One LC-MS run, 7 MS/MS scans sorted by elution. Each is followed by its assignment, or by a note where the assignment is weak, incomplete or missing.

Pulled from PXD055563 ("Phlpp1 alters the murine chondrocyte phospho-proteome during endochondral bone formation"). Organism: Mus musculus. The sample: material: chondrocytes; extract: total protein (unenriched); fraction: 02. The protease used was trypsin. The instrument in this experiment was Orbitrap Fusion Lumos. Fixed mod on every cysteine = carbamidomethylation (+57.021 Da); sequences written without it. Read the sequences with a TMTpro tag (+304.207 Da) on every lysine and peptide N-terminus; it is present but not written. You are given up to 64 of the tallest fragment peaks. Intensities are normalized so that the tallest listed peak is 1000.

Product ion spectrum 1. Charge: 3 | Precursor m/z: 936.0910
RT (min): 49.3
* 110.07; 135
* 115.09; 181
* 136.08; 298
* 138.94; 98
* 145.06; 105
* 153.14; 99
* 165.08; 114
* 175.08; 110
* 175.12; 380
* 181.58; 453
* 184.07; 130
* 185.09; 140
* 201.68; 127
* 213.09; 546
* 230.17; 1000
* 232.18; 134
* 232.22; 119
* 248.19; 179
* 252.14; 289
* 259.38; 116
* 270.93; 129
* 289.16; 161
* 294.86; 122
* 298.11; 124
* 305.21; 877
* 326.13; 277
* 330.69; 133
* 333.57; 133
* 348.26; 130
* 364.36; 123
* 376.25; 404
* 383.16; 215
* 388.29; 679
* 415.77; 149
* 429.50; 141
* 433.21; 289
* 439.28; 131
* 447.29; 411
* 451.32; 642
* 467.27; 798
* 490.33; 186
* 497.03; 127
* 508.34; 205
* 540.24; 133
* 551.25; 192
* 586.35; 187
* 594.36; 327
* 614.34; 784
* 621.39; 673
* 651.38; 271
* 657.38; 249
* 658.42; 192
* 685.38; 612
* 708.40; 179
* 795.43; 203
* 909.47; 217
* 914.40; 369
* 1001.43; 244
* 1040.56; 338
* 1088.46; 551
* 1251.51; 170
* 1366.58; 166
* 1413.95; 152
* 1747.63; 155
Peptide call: AAFGGSGGRGSSSGGGYSSGSSSYGSGGR via the M+1 peak
Conf.: 90%
Bonds covered: 14 of 28
Precursor neutral mass: 2805.251 Da (M+1 peak)
Peak assignments: 175.12 is y(1), 289.16 is y(3), 433.21 is y(5), 914.40 is y(10), 1001.43 is y(11), 1088.46 is y(12), 1251.51 is y(13), 376.25 is b(1), 447.29 is b(2), 594.36 is b(3), 651.38 is b(4), 708.40 is b(5), 795.43 is b(6), 909.47 is b(8), 348.26 is a(1), 136.08 is imm Y, 305.21 is cleaved tag

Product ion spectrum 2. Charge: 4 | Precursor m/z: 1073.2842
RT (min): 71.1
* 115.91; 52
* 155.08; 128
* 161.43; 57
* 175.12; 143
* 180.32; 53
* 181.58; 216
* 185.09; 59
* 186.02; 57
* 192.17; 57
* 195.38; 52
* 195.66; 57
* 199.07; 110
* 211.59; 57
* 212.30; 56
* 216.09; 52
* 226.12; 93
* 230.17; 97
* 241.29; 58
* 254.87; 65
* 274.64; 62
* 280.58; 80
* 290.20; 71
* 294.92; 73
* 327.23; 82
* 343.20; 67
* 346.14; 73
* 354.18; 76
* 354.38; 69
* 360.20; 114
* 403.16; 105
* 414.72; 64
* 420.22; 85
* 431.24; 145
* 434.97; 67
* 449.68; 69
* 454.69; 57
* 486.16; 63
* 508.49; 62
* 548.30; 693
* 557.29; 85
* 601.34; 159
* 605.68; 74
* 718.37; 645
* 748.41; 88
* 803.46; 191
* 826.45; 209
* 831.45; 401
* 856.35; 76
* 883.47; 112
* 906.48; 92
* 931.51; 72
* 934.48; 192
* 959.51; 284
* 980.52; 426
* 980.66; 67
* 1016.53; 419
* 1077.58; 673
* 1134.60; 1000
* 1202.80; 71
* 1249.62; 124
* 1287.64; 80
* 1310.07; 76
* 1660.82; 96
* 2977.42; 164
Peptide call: AGDP[Oxidation]GLQGPAGAP[Oxidation]GEKGEP[Oxidation]GDDGPSGLDGPPGPQGLAGQR
Conf.: 35%
Runners-up: none of these, probability 65%
Precursor neutral mass: 4289.108 Da
Peak assignments: 175.12 is y(1), 360.20 is y(3), 431.24 is y(4), 601.34 is y(6), 826.45 is y(8), 883.47 is y(9), 980.52 is y(10), 1077.58 is y(11), 1134.60 is y(12), 1249.62 is y(13), 1660.82 is y(18), 548.30 is b(3), 718.37 is b(5), 831.45 is b(6), 959.51 is b(7), 1016.53 is b(8), 803.46 is a(6), 931.51 is a(7), 155.08 is int. GP, 185.09 is int. AP[Oxidation], 226.12 is int. PQ, 354.18 is int. QGPA, 748.41 is int. EKGE

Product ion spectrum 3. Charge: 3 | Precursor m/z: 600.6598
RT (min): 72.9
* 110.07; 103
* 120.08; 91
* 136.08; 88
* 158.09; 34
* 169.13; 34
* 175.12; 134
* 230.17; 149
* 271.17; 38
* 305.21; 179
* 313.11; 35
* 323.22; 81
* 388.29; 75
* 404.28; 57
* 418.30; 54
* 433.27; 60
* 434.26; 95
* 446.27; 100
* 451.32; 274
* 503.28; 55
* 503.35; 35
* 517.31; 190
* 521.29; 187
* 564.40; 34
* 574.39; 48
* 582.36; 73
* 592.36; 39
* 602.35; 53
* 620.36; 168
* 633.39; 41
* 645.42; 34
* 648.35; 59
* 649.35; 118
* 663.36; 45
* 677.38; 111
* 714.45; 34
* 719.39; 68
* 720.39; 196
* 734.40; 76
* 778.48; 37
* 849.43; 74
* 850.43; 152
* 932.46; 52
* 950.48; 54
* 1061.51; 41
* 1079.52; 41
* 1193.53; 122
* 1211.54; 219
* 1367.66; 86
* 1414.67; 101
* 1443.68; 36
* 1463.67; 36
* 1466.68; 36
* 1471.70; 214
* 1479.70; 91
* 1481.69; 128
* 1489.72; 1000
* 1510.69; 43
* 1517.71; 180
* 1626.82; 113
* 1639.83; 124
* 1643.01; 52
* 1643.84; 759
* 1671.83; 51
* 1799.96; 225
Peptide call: QTESTSFLEK, carrying a sodium ion in place of a proton (+21.982 Da) at an undetermined site
Conf.: 30%
Runners-up: ESAAARGPLCNPPR, probability 15%; none of these, probability 55%
Precursor neutral mass: 1798.958 Da
Peak assignments, taking the likeliest candidate: 451.32 is y(1), 602.35 is y(2), 433.27 is b(1), 663.36 is b(3), 1799.96 is precursor, 120.08 is imm F, 305.21 is cleaved tag

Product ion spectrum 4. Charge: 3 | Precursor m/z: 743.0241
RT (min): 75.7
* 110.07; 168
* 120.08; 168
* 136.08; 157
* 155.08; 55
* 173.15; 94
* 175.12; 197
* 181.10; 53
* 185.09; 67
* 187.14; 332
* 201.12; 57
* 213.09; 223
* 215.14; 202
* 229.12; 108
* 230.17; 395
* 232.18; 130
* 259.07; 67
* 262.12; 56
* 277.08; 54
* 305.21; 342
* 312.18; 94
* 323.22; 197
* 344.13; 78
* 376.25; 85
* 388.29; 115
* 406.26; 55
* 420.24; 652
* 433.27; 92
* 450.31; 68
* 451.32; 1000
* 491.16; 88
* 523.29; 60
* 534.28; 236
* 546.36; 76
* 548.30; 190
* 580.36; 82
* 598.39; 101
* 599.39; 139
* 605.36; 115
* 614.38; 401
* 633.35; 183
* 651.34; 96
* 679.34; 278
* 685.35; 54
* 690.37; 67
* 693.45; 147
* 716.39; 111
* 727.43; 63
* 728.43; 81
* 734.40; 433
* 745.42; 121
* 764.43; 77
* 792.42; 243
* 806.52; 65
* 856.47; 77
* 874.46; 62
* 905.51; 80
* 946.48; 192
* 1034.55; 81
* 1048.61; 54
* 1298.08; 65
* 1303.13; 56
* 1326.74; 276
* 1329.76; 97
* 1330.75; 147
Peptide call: N[Deamidated]NVTPDMM[Oxidation]EEMYK
Conf.: 50%
Runners-up: N[Deamidated]NVTPDM[Oxidation]MEEMYK, probability 45%
Precursor neutral mass: 2226.050 Da
Peak assignments, taking the likeliest candidate: 451.32 is y(1), 614.38 is y(2), 745.42 is y(3), 874.46 is y(4), 420.24 is b(1), 534.28 is b(2), 633.35 is b(3), 734.40 is b(4), 946.48 is b(6), 716.39 is b(4)-H2O, 605.36 is a(3), 344.13 is int. PDM, 491.16 is int. PDMM[Oxidation], 136.08 is imm Y, 305.21 is cleaved tag

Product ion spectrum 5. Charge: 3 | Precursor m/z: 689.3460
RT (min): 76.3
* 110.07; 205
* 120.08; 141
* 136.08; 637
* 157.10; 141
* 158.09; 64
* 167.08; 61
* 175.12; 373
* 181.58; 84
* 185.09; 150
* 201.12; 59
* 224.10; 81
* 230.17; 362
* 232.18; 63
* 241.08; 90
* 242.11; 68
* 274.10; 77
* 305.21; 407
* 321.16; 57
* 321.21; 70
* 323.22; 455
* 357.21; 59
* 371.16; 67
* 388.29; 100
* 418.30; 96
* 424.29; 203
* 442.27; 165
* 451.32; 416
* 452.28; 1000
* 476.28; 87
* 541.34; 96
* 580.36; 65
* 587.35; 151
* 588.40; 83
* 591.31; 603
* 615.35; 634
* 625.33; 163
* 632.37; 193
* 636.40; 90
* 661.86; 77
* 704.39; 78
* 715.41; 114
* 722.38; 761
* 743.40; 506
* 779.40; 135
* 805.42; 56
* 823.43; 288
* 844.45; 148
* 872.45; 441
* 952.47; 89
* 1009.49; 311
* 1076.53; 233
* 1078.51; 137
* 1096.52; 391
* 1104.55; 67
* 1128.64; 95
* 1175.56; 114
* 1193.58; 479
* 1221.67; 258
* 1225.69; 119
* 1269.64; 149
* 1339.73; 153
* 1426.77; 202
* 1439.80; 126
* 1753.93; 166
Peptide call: FYQEPSGETPSSLYR via the M+1 peak
Conf.: 99%
Bonds covered: 11 of 14
Precursor neutral mass: 2065.016 Da (M+1 peak)
Peak assignments: 175.12 is y(1), 625.33 is y(5), 722.38 is y(6), 823.43 is y(7), 952.47 is y(8), 1009.49 is y(9), 1096.52 is y(10), 1193.58 is y(11), 452.28 is b(1), 615.35 is b(2), 743.40 is b(3), 872.45 is b(4), 158.09 is y(1)-NH3, 321.16 is y(2)-NH3, 805.42 is y(7)-H2O, 1078.51 is y(10)-H2O, 1175.56 is y(11)-H2O, 424.29 is a(1), 587.35 is a(2), 715.41 is a(3), 844.45 is a(4), 157.10 is int. PS-CO, 167.08 is int. PS-H2O, 185.09 is int. PS, 201.12 is int. SL, 224.10 is int. PSG-H2O, 242.11 is int. PSG, 274.10 is int. SGE, 371.16 is int. EPSG, 120.08 is imm F, 136.08 is imm Y, 305.21 is cleaved tag

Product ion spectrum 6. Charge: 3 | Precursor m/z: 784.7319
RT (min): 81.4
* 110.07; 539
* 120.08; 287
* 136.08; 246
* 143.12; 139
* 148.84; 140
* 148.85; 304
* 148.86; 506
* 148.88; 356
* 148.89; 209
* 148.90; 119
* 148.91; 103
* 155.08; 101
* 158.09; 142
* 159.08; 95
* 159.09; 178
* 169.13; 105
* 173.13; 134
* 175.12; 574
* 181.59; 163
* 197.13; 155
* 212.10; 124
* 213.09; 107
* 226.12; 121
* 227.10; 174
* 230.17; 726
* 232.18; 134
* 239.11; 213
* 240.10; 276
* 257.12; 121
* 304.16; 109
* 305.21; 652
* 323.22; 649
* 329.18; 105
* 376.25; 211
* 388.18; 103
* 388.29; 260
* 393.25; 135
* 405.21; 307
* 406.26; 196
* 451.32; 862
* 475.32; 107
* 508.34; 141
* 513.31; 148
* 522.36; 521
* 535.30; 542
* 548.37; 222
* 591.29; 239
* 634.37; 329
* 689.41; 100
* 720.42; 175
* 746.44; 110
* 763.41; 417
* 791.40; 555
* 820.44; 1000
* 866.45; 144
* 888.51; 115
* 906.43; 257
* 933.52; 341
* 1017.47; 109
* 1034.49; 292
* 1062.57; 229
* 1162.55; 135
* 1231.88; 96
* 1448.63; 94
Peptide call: TEVEGLQQQQDSLWTER via the M+1 peak
Conf.: 98%
Bonds covered: 14 of 16
Precursor neutral mass: 2351.174 Da (M+1 peak)
Peak assignments: 175.12 is y(1), 304.16 is y(2), 405.21 is y(3), 591.29 is y(4), 791.40 is y(6), 906.43 is y(7), 1034.49 is y(8), 1162.55 is y(9), 406.26 is b(1), 535.30 is b(2), 634.37 is b(3), 763.41 is b(4), 820.44 is b(5), 933.52 is b(6), 158.09 is y(1)-NH3, 388.18 is y(3)-NH3, 159.09 is imm W, 305.21 is cleaved tag

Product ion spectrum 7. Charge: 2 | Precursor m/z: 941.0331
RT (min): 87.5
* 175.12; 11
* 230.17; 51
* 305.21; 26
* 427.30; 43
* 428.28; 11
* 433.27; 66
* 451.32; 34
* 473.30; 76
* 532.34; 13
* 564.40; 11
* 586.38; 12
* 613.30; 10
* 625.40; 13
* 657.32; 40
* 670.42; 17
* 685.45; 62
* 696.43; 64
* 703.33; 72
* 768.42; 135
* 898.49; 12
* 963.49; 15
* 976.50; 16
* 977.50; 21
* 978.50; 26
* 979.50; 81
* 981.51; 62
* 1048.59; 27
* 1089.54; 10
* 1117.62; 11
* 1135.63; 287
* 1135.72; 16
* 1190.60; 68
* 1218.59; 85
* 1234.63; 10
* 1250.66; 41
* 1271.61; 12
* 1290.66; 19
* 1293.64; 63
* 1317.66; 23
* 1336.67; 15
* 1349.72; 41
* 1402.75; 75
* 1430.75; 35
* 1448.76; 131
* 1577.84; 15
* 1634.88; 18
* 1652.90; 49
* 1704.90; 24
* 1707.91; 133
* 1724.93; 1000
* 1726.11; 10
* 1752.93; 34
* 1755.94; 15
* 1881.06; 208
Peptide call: QVVDSAYEVIK, carrying a sodium ion in place of a proton (+21.982 Da) at an undetermined site
Conf.: 90%
Precursor neutral mass: 1880.052 Da
Peak assignments: 451.32 is y(1), 564.40 is y(2), 1048.59 is y(6), 1135.63 is y(7), 1250.66 is y(8), 1349.72 is y(9), 433.27 is b(1), 532.34 is b(2), 1218.59 is b(8), 1317.66 is b(9), 1430.75 is b(10), 1117.62 is y(7)-H2O, 1190.60 is a(8), 1402.75 is a(10), 1881.06 is precursor, 305.21 is cleaved tag